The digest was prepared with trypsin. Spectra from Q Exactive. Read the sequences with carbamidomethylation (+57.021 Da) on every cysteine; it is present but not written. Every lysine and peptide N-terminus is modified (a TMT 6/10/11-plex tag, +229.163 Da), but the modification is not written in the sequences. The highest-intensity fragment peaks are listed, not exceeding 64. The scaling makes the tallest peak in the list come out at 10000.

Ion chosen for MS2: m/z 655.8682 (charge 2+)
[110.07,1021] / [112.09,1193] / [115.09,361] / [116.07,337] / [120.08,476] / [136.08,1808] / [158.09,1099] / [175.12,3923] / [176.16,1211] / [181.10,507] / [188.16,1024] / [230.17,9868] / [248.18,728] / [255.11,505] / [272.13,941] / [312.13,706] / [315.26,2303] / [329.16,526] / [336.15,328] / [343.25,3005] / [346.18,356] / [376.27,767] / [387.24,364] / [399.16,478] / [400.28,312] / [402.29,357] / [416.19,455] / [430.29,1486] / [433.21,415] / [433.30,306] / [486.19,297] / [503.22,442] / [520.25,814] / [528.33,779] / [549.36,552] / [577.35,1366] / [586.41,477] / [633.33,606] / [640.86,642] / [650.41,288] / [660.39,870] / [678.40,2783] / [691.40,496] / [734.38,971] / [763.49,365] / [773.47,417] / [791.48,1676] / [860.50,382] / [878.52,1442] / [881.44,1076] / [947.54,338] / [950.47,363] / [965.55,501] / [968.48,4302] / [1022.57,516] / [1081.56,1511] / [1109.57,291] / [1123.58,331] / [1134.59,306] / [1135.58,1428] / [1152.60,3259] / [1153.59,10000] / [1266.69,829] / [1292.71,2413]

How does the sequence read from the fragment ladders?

Converting the precursor at m/z 655.8682 (2+) to neutral mass gives 1309.722 Da.

y ions: C-terminus first, starting mass water plus a proton (19.018):
y1 175.12: +156.10 = R
y3 346.18: +171.06 = a gap that could be G + N
y4 433.21: +87.03 = S
y5 520.25: +87.04 = S
y6 633.33: +113.08 = L/I
y7 734.38: +101.05 = T
y8 881.44: +147.06 = F
y9 968.48: +87.04 = S
The whole peptide (MH+) lies 342.25 above the last y ion, matching L/I with the terminal +229.16

b ladder (N-terminus first), start = proton (1.007):
b1 343.25: +342.24 = L/I with the terminal +229.16
b2 430.29: +87.04 = S
b3 577.35: +147.06 = F
b4 678.40: +101.05 = T
b5 791.48: +113.08 = L/I
b6 878.52: +87.04 = S
b7 965.55: +87.03 = S
b8 1022.57: +57.02 = G
From the end of the b ladder to the whole peptide (MH+, less water): 270.15 = a gap that could be N + R

Given the precursor mass, the b ion at 1022.57 and the y ion at 175.12 break bonds that are 114.05 apart: N

Spectrum assigned to LSFTLSSGNR (calc. 1309.719 Da). The masses do not tell L from I, so that choice is not read from the ladders.

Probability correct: 0.99
Peak labels:
* 230.17 = cleaved tag
* 968.48 = y9
* 175.12 = y1
* 343.25 = b1
* 678.40 = b4
* 315.26 = a1
* 791.48 = b5
* 430.29 = b2
* 878.52 = b6
* 577.35 = b3
* 112.09 = R-NH3 immonium
* 158.09 = y1-NH3
* 881.44 = y8
* 734.38 = y7
* 272.13 = y2-NH3
* 660.39 = b4-H2O
* 520.25 = y5
* 633.33 = y6
* 549.36 = a3
* 329.16 = y3-NH3
* 1022.57 = b8
* 965.55 = b7
* 120.08 = F immonium
* 416.19 = y4-NH3
* 503.22 = y5-NH3
* 773.47 = b5-H2O
* 433.21 = y4
* 860.50 = b6-H2O
* 763.49 = a5
* 950.47 = y9-H2O
* 402.29 = a2
* 346.18 = y3
* 947.54 = b7-H2O
* 336.15 = SFT internal
* 650.41 = a4